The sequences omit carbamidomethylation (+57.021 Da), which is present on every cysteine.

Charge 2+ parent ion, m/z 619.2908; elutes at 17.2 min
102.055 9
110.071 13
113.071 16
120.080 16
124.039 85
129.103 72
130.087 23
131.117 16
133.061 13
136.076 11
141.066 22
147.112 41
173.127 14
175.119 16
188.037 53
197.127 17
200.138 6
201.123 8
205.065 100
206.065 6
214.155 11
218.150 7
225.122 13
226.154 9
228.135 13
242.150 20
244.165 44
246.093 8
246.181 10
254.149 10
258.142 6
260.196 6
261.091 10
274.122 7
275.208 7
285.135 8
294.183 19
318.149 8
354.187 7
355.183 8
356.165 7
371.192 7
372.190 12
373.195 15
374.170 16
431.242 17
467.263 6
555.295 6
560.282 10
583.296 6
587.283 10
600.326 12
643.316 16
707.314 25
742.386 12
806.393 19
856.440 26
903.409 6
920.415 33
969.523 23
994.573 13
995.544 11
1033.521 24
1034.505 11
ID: GM[Oxidation]LNVM[Oxidation]EHFK
Posterior probability: 99%
Next best: -
Mods: oxidation on M2 and oxidation on M6; Elemental formula: C53H84N14O16S2; Precursor mass error: +3.2 ppm; Intensity explained: 45%; Observed mass: 1236.567 Da; Stretches of unproven order: G1-M2
Peak assignments:
102.06	imm E
110.07	imm H
120.08	imm F
129.10	y1-H2O
130.09	y1-NH3
141.07	b2-CH4SO
147.11	y1
205.07	b2
206.07	b2 M+1
254.15	b3-CH4SO
294.18	y2
318.15	b3
431.24	y3
467.26	b5-CH4SO
560.28	y4
707.31	y5
742.39	y6-CH4SO
806.39	y6
903.41	y7-NH3
920.42	y7
969.52	y8-CH4SO
1033.52	y8

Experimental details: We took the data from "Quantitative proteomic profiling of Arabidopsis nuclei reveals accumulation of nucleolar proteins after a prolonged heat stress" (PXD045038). The material is from Arabidopsis thaliana. The sample: strain: Col-0; material: seedling nuclei; time: 15-day-old seedlings; medium: MS medium with 1% sucrose; extract: nuclear protein extract. Proteolysis: trypsin. Instrument = Q Exactive Plus.